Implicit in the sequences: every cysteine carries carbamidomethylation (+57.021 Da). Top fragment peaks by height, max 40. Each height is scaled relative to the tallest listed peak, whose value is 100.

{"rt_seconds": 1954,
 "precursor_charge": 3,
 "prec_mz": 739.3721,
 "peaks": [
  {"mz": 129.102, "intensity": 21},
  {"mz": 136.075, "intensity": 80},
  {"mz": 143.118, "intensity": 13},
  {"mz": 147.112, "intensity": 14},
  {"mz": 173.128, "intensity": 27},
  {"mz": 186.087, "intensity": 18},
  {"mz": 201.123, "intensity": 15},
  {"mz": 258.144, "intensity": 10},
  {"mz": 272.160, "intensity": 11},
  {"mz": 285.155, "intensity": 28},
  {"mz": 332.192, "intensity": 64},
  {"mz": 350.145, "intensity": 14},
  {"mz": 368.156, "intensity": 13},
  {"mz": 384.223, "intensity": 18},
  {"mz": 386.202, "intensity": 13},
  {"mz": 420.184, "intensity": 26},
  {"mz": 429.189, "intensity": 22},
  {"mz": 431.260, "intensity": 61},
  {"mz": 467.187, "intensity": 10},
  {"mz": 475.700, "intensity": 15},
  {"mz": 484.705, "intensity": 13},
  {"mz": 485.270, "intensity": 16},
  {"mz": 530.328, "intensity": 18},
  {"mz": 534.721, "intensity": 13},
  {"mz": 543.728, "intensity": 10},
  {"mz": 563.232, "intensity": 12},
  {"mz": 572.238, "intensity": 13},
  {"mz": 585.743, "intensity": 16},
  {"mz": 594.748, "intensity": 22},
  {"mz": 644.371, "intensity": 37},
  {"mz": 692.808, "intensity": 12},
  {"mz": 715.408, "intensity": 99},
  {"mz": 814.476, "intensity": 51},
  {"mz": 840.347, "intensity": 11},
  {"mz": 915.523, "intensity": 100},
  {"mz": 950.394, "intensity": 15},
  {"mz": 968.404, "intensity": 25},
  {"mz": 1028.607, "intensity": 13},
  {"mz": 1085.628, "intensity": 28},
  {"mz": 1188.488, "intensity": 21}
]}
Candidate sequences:
1. ETHKDDGGQYGITVANVVGQK: 99%
Modified residues: none | Error: +3.4 ppm | Species: Homo sapiens | Measured neutral mass: 2215.094 Da | Order taken from the database: E1-H3, K4-G8, G19-Q20
Assignments: 129.102 = y1-H2O, 136.075 = imm Y, 147.112 = y1, 173.128 = internal-TV-CO, 186.087 = internal-GQ, 201.123 = internal-TV, 258.144 = y2-NH3, 272.160 = internal-GIT, 285.155 = internal-VAN, 332.192 = y3, 350.145 = b3-H2O, 368.156 = b3, 384.223 = internal-VANV, 386.202 = internal-TVAN, 431.260 = y4, 475.700 = b9-H2O 2+, 484.705 = b9 2+, 530.328 = y5, 585.743 = b11-H2O 2+, 594.748 = b11 2+, 644.371 = y6, 692.808 = b13-H2O 2+, 715.408 = y7, 814.476 = y8, 840.347 = b8, 915.523 = y9, 950.394 = b9-H2O, 968.404 = b9, 1028.607 = y10, 1085.628 = y11, 1188.488 = b11

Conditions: This sample is of Homo sapiens origin. The sample: clinical group: histologically normal; time: fetal; material: heart; extract: basic reversed-phase peptide fractionation; method: basic reversed-phase fractionation, LTQ Orbitrap Elite; fraction: 18. The sample was digested using trypsin. Fragmented using HCD.